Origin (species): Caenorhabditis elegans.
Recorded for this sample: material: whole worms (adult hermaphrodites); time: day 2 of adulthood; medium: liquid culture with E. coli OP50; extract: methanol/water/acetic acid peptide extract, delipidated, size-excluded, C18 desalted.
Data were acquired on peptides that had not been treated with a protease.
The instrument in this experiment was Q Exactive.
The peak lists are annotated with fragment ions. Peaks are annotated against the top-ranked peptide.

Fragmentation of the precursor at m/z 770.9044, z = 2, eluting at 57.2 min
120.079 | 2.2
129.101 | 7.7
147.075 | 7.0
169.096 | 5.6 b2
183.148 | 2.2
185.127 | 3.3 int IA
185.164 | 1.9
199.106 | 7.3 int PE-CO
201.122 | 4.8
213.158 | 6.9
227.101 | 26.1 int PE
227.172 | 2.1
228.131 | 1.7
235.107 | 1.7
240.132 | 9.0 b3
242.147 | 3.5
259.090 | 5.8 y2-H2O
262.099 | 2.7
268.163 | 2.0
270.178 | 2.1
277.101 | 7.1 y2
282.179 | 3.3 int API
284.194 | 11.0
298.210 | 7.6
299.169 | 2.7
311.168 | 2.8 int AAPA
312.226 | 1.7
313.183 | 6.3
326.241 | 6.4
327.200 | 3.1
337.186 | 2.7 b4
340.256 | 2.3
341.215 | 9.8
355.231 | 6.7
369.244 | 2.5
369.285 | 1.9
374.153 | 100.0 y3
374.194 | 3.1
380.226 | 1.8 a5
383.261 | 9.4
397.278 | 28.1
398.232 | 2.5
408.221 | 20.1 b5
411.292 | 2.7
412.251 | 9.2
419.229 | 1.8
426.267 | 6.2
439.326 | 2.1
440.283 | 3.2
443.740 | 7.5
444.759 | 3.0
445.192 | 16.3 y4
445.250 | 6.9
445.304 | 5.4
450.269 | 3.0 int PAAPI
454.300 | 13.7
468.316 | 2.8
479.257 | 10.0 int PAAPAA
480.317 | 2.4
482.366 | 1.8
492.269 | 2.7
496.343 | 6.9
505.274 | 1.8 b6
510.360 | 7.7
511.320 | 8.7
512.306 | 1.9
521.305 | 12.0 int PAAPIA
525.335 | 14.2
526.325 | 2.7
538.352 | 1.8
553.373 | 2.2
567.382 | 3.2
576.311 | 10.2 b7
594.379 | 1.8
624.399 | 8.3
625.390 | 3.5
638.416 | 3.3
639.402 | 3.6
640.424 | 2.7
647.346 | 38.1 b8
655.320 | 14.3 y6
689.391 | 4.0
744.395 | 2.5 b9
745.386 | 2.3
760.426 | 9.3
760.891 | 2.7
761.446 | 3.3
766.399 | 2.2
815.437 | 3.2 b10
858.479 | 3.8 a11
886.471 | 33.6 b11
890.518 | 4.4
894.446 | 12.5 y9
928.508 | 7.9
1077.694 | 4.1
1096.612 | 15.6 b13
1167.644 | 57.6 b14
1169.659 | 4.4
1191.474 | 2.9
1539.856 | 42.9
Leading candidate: PAAPAPAAPAAPIAPEE
Certainty: 99%
Modifications: none; Mass error: +0.6 ppm; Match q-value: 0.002; From protein: MIF4G domain-containing protein (ifg-1, A0A486WX07); Residues: 165-181; Organism: Caenorhabditis elegans